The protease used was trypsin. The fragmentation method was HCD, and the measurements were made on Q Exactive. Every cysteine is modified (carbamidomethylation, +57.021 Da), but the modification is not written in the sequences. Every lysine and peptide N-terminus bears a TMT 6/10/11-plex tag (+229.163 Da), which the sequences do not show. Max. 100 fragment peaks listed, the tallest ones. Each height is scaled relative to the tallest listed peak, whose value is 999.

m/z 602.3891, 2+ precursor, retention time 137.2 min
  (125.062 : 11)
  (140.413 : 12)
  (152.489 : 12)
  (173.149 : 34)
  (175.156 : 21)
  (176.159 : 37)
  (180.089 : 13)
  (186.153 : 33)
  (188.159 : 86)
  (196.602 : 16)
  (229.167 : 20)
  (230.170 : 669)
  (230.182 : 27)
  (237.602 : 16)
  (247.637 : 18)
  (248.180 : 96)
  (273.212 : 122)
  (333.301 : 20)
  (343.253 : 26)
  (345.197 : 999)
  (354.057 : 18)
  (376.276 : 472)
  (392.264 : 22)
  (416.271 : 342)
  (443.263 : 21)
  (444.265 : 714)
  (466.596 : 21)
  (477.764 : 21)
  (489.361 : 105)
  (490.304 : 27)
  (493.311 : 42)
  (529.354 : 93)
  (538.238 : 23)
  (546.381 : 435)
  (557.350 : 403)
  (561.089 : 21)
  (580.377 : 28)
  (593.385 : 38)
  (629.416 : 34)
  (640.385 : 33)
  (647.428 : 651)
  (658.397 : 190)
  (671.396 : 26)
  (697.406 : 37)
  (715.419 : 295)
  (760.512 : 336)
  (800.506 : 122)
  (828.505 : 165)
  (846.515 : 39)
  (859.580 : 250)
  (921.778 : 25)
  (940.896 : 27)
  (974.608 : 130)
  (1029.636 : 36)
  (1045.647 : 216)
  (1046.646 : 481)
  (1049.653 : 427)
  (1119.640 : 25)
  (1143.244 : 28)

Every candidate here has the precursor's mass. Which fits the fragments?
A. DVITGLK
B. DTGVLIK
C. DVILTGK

A
Count the b and y ions that match: 12 for A, 6 for B and 8 for C.

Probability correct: 0.99
Explained peaks: {"376.276": "y1", "489.361": "y2", "546.381": "y3", "647.428": "y4", "760.512": "y5", "859.580": "y6", "345.197": "b1", "444.265": "b2", "557.350": "b3", "658.397": "b4", "715.419": "b5", "828.505": "b6", "629.416": "y4-18", "640.385": "b4-18", "697.406": "b5-18", "416.271": "a2", "529.354": "a3", "800.506": "a6", "593.385": "parent-18(2+)", "230.170": "tag ion"}